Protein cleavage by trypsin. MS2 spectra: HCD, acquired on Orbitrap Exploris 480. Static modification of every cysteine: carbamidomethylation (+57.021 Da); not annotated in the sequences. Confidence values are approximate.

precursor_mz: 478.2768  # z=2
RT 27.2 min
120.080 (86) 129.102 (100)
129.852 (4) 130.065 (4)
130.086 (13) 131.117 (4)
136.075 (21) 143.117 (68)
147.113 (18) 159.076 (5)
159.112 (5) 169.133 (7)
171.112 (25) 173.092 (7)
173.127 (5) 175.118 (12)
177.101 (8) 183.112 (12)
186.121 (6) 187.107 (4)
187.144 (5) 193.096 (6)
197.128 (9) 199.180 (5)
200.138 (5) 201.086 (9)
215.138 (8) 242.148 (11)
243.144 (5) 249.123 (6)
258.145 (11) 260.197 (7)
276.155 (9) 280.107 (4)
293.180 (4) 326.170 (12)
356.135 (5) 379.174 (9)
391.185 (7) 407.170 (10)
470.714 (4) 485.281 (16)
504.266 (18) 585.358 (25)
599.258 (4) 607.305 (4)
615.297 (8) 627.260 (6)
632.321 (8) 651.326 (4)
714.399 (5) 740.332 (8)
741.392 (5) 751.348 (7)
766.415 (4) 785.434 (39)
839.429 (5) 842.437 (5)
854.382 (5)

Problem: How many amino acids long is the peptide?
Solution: 9 amino acid residues.

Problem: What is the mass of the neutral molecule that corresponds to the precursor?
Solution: 954.539 Da, obtained as 2 × (m/z − 1.00728).

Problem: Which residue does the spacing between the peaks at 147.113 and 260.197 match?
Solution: The residue mass of leucine or isoleucine (L/I) is 113.084, which matches the gap of 113.084.

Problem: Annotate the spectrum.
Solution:
147.113 y1
260.197 y2
585.358 y5
293.180 y5²⁺
714.399 y6
785.434 y7
171.112 b2
242.148 b3
129.102 y1-H2O
130.086 y1-NH3
143.117 a2
326.170 internal EPV

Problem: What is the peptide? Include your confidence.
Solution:
- AVAEPVELK | 95%

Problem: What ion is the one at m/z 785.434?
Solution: The ion observed at m/z 785.434 is y7. It represents the last 7 residues (AEPVELK), charge 1+.

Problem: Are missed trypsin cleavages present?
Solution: None present.

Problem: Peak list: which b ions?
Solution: b2 and b3.